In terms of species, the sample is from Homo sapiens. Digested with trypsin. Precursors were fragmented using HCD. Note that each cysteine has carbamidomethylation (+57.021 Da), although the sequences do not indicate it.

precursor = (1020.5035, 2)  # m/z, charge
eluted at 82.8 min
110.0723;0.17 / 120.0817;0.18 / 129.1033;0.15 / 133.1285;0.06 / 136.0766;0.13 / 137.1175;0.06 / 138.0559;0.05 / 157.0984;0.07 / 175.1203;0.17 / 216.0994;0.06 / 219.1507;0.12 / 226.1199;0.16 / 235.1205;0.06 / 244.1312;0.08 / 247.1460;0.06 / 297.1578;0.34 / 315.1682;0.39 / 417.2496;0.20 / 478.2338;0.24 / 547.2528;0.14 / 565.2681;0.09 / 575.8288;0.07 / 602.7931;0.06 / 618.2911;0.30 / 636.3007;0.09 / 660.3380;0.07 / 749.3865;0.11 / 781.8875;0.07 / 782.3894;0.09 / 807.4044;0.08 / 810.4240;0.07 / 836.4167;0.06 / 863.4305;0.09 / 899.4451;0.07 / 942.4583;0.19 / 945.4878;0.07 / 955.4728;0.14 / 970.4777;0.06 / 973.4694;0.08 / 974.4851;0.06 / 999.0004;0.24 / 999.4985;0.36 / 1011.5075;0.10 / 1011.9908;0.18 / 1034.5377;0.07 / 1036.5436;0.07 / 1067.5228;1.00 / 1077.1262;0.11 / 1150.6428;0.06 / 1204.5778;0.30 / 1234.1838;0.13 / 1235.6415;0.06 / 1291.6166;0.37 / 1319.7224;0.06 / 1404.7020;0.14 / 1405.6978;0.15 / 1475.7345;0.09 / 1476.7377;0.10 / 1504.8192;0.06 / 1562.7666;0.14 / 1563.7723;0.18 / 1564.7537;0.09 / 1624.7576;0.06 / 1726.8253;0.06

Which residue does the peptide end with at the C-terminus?
Arginine (R)

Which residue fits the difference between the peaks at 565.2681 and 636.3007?
The gap is 71.0326, which matches alanine (A), residue mass 71.0371.

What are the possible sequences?
(+43.01)-ISAYSALSHPYFQDLER (prob. 0.99)

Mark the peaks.
175.1203 [y1], 417.2496 [y3], 660.3380 [y5], 807.4044 [y6], 970.4777 [y7], 1067.5228 [y8], 1204.5778 [y9], 602.7931 [y9^2], 1291.6166 [y10], 1404.7020 [y11], 1475.7345 [y12], 1562.7666 [y13], 781.8875 [y13^2], 863.4305 [y14^2], 942.4583 [y16^2], 157.0984 [b1], 244.1312 [b2], 315.1682 [b3], 478.2338 [b4], 565.2681 [b5], 636.3007 [b6], 749.3865 [b7], 836.4167 [b8], 973.4694 [b9], 226.1199 [b2-H2O], 297.1578 [b3-H2O], 547.2528 [b5-H2O], 618.2911 [b6-H2O], 955.4728 [b9-H2O], 129.1033 [a1], 945.4878 [a9], 1011.5075 [parent-H2O^2], 1011.9908 [parent-NH3^2], 235.1205 [int. HP], 110.0723 [immonium H], 120.0817 [immonium F], 136.0766 [immonium Y], 782.3894 [y13^2 isotope], 1405.6978 [y11 isotope], 1476.7377 [y12 isotope], 1563.7723 [y13 isotope]

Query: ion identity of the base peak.
You are looking at y8 at m/z 1067.5228, which corresponds to the last 8 residues (PYFQDLER), charge 1+.